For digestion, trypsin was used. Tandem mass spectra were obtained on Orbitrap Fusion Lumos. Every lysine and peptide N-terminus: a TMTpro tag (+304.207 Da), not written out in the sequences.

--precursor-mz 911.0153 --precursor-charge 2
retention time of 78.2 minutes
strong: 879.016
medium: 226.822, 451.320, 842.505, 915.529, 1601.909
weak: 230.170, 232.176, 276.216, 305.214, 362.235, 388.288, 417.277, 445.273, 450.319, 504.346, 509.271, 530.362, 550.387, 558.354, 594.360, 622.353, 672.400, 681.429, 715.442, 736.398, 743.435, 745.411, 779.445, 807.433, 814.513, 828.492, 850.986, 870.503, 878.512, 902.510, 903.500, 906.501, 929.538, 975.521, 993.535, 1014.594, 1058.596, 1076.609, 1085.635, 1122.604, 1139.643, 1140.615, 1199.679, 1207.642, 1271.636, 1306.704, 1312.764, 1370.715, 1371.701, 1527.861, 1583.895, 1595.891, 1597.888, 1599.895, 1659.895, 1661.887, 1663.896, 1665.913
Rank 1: GM[+15.9949]INAVSFMVK
ID confidence: 99%
Monoisotopic mass: 1820.0185 Da
Error: -1.4 ppm
Share of listed intensity explained: 65%
Bond coverage: 10 of 10
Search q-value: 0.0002
Order taken from the database: none
Assignments: tag ion (305.214) | b1 (362.235) | b2-CH4SO (445.273) | y1 (451.320) | b2 (509.271) | y2 (550.387) | b3-CH4SO (558.354) | a3 (594.360) | b3 (622.353) | b4-CH4SO (672.400) | y3 (681.429) | b4 (736.398) | b5-CH4SO (743.435) | a5 (779.445) | b5 (807.433) | y4 (828.492) | b6-CH4SO (842.505) | a6 (878.512) | precursor-CH4SO(2+) (879.016) | precursor-NH3(2+) (902.510) | b6 (906.501) | y5 (915.529) | b7-CH4SO (929.538) | b7-H2O (975.521) | b7 (993.535) | y6 (1014.594) | b8-CH4SO (1076.609) | y7 (1085.635) | b8-H2O (1122.604) | b8 (1140.615) | y8 (1199.679) | b9-CH4SO (1207.642) | b9 (1271.636) | y9 (1312.764) | b10 (1370.715)